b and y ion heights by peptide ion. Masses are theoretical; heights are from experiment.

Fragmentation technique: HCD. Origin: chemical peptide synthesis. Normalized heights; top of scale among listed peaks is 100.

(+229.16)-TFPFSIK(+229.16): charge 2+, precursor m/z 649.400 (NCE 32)
331.218	80	b(1)
376.276	52	y(1)
410.760	6	y(5)^2+
478.286	99	b(2)
484.294	11	y(6)^2+
489.360	15	y(2)
575.339	2	b(3)
576.392	24	y(3)
722.407	9	b(4)
723.460	11	y(4)
809.440	12	b(5)
820.513	100	y(5)
922.524	11	b(6)
967.581	27	y(6)

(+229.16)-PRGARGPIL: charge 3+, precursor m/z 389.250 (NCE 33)
132.102	100	y(1)
242.166	55	b(2)^2+
306.195	9	b(4)^2+
384.246	27	b(5)^2+
412.756	9	b(6)^2+
461.283	55	b(7)^2+
517.825	9	b(8)^2+
683.420	36	y(7)

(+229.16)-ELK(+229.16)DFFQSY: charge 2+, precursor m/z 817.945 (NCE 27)
182.081	3	y(1)
269.113	3	y(2)
359.213	11	b(1)
397.172	4	y(3)
472.297	8	b(2)
472.794	82	b(4)^2+
544.240	2	y(4)
546.329	18	b(5)^2+
619.863	36	b(6)^2+
683.892	100	b(7)^2+
691.309	3	y(5)
727.408	59	b(8)^2+
829.555	4	b(3)
944.582	12	b(4)
1163.593	5	y(7)
1238.719	8	b(6)
1276.677	7	y(8)
1366.777	2	b(7)

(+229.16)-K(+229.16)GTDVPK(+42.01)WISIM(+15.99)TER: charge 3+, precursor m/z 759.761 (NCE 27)
175.119	6	y(1)
373.252	2	b(3)^2+
405.209	1	y(3)
430.766	100	b(4)^2+
480.300	44	b(5)^2+
528.826	5	b(6)^2+
552.245	2	y(4)
613.879	31	b(7)^2+
659.845	20	y(10)^2+
665.329	2	y(5)
706.919	15	b(8)^2+
752.361	9	y(6)
763.461	10	b(9)^2+
806.977	3	b(10)^2+
860.524	6	b(4)
865.445	5	y(7)
959.593	9	b(5)
1051.524	4	y(8)
1052.082	1	b(14)^2+
1226.751	1	b(7)
1318.682	4	y(10)
1417.751	3	y(11)

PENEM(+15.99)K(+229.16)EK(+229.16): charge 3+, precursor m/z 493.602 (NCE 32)
227.103	80	b(2)
341.146	21	b(3)
376.276	23	y(1)
431.792	40	y(3)^2+
470.188	9	b(4)
505.318	57	y(2)
569.831	23	y(5)^2+
626.852	100	y(6)^2+
691.374	50	y(7)^2+

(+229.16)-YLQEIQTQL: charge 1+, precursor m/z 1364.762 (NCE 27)
393.234	17	b(1)
489.267	3	y(4)
506.318	20	b(2)
634.376	31	b(3)
763.419	80	b(4)
859.452	4	y(7)
876.503	100	b(5)
972.536	4	y(8)
1004.561	89	b(6)
1105.609	53	b(7)
1233.668	50	b(8)

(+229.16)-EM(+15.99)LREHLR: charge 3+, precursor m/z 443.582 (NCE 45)
175.119	100	y(1)
213.135	8	y(3)^2+
288.203	24	y(2)
355.706	4	y(5)^2+
359.213	47	b(1)
388.220	1	b(4)^2+
412.248	6	y(6)^2+
425.262	27	y(3)
506.248	4	b(2)
554.305	26	y(4)
619.332	4	b(3)

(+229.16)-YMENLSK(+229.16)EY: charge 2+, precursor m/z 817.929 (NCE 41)
182.081	1	y(1)
393.234	100	b(1)
524.274	48	b(2)
653.317	64	b(3)
662.870	8	b(7)^2+
668.382	27	y(3)
727.392	6	b(8)^2+
755.414	43	y(4)
767.360	90	b(4)
868.498	15	y(5)
880.444	31	b(5)
967.476	20	b(6)
982.541	14	y(6)
1111.583	9	y(7)
1242.624	12	y(8)

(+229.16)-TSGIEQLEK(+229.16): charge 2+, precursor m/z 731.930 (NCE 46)
331.218	47	b(1)
376.276	61	y(1)
418.250	39	b(2)
475.271	100	b(3)
505.318	31	y(2)
588.355	46	b(4)
618.402	21	y(3)
717.398	62	b(5)
746.461	11	y(4)
845.457	37	b(6)
875.504	9	y(5)
958.541	7	b(7)
1045.609	3	y(7)
1087.583	3	b(8)
1132.641	2	y(8)

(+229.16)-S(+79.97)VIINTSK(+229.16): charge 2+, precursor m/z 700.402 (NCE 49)
376.276	100	y(1)
397.169	67	b(1)
463.308	77	y(2)
496.237	2	b(2)
564.355	46	y(3)
609.321	7	b(3)
678.398	42	y(4)
791.482	20	y(5)
904.567	5	y(6)

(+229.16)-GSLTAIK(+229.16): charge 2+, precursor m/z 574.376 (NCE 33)
287.192	24	b(1)
374.224	43	b(2)
376.276	100	y(1)
487.308	44	b(3)
489.360	37	y(2)
560.397	51	y(3)
588.355	49	b(4)
659.393	61	b(5)
661.445	58	y(4)
772.477	51	b(6)
774.529	21	y(5)
861.561	15	y(6)

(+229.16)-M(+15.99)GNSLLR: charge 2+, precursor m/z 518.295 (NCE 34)
175.119	100	y(1)
288.203	11	y(2)
377.206	4	b(1)
401.287	3	y(3)
488.319	3	y(4)
548.270	4	b(3)
602.362	4	y(5)
635.302	14	b(4)
659.383	33	y(6)
748.386	22	b(5)
861.470	11	b(6)

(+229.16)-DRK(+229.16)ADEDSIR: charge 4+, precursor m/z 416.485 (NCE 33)
175.119	54	y(1)
251.153	5	b(2)^2+
288.203	6	y(2)
348.878	100	b(5)^3+
375.235	47	y(3)
430.235	48	b(7)^3+
440.247	4	y(9)^3+
459.245	25	b(8)^3+
490.262	21	y(4)
496.940	11	b(9)^3+
619.305	38	y(5)
644.849	11	b(7)^2+
688.365	7	b(8)^2+
734.332	7	y(6)
805.369	6	y(7)